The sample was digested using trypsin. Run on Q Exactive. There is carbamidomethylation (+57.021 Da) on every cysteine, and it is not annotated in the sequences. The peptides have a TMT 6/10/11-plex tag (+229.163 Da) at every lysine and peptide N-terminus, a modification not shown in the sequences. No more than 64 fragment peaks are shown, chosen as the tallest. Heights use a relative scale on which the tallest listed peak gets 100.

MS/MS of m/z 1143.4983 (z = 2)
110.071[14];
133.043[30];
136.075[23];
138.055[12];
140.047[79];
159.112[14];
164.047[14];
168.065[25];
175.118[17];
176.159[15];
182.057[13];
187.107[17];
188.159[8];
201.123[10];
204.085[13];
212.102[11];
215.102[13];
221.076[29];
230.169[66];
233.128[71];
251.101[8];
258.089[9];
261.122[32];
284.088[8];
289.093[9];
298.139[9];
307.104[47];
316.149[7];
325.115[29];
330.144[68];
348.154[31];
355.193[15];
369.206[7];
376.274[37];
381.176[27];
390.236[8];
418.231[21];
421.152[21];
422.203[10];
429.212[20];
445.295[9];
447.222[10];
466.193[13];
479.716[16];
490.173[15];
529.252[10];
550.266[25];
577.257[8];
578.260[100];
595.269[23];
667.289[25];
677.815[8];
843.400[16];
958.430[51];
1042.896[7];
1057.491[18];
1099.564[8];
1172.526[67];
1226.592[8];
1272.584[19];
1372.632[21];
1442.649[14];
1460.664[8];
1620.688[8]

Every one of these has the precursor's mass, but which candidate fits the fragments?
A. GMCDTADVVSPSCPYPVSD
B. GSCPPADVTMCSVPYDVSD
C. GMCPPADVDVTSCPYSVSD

It's C: GMCPPADVDVTSCPYSVSD. Matched ions (b and y): 3 for A, 1 for B and 9 for C.

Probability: 99%
Marked peaks: 133.043 = C(cam) immonium; 136.075 = Y immonium; 221.076 = y2; 230.169 = whole tag; 298.139 = int DVT-H2O; 316.149 = int DVT; 330.144 = int PYS-H2O; 348.154 = int PYS; 381.176 = int PPAD; 390.236 = a2; 418.231 = b2; 421.152 = int CPY; 447.222 = int PYSV; 550.266 = a3; 578.260 = b3; 595.269 = int PPADVD; 667.289 = y6; 843.400 = b6; 958.430 = b7; 1057.491 = b8; 1172.526 = b9; 1372.632 = b11